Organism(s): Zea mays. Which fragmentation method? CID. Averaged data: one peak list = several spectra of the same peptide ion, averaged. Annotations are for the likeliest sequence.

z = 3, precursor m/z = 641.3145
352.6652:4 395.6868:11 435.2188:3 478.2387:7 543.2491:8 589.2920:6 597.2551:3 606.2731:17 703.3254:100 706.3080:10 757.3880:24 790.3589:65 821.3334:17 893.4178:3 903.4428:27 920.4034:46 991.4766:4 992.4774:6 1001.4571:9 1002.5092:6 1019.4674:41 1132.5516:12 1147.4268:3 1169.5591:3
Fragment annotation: y7++ (395.69), b4 (543.25), y5 (606.27), y6 (703.33), b5 (706.31), y7 (790.36), b6 (821.33), y8 (903.44), b7 (920.40), a8 (991.48), b8-H2O (1001.46), y9 (1002.51), b8 (1019.47), b9 (1132.55)
Matches:
1) EIYHYDVVISPESQSR	almost certain
Modified residues: none
Theoretical neutral mass: 1920.9218 Da
Matched intensity: 85%
Order not fixed by the main ion series: E1-H4, E12-R16